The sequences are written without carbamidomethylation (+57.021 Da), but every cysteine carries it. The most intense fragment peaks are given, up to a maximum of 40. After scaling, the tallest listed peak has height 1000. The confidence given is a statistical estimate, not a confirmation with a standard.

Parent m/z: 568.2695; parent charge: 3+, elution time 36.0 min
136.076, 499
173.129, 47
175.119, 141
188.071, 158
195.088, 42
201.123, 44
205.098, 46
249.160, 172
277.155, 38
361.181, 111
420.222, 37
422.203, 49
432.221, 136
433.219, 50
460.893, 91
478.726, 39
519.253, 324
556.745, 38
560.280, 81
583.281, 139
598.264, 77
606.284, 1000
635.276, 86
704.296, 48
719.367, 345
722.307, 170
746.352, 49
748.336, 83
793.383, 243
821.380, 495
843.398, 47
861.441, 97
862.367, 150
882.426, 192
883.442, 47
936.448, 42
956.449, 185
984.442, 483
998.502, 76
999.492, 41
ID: YREGESVYISSAGER [0.90]
Modified residues: none
Monoisotopic mass: 1701.7958 Da
Precursor error: -5.4 ppm
Explained intensity: 76%
Order taken from the database: Y1-E5, G13-E14
Peak assignments:
136.076 imm(Y)
173.129 IS-CO internal
175.119 y1
201.123 IS internal
249.160 YI-CO internal
277.155 YI internal
361.181 y3
432.221 y4
519.253 y5
606.284 y6
635.276 b5
704.296 b6-H2O
719.367 y7
722.307 b6
793.383 a7
821.380 b7
882.426 y8
956.449 a8
984.442 b8

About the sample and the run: Proteins were subjected to digestion with trypsin. These are HCD spectra acquired on Q Exactive.